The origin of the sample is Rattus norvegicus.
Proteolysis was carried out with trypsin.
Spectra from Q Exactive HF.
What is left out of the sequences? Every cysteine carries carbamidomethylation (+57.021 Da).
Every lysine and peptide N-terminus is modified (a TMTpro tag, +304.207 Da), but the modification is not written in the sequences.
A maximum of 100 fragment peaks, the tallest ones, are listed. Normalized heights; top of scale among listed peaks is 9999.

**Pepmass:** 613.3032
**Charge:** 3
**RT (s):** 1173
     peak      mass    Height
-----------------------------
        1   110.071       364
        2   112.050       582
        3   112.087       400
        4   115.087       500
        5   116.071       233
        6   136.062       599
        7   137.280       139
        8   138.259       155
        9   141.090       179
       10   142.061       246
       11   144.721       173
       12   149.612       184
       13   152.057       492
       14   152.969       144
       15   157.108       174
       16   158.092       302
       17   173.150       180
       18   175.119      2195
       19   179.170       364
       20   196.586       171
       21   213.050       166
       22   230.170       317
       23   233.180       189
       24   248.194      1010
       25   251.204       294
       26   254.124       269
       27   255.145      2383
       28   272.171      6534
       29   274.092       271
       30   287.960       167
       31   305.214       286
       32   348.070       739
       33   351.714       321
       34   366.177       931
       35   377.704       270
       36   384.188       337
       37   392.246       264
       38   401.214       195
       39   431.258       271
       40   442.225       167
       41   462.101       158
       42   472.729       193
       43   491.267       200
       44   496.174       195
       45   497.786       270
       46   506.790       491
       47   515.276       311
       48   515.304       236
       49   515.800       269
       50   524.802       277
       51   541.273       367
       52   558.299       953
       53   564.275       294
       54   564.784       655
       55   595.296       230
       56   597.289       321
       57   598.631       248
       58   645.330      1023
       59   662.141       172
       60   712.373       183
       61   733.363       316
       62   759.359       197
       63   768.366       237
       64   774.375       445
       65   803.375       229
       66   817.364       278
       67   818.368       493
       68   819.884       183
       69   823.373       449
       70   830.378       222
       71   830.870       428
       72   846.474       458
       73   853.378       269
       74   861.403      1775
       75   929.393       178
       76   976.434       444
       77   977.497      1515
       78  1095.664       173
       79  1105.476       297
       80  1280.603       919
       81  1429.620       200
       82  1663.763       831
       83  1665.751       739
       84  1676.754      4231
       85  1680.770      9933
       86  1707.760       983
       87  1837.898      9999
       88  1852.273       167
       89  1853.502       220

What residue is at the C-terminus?
R, that is, arginine.

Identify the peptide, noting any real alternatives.
1) SAGGREDSESPGTQR (confidence 0.99)

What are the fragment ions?
- immonium R-NH3, 112.087
- y1-H2O, 157.108
- y1-NH3, 158.092
- y1, 175.119
- whole tag, 305.214
- b1, 392.246
- y5-NH3, 541.273
- y5, 558.299
- b9^2+, 597.289
- y6, 645.330
- b13-H2O^2+, 759.359
- b13^2+, 768.366
- y7, 774.375
- y8, 861.403
- y9, 976.434
- b7, 977.497
- y10, 1105.476
- b10, 1280.603
- y14-NH3, 1429.620
- parent, 1837.898

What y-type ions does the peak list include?
y1, y5, y6, y7, y8, y9 and y10.

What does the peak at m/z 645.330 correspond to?
m/z 645.330 is labelled y6, which refers to the last 6 residues (SPGTQR), charge 1+.

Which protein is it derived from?
Jupiter microtubule associated homolog 1 (Jpt1, Q6AXU6), residues 65 to 79.

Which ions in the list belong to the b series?
b1, b7, b9, b10 and b13.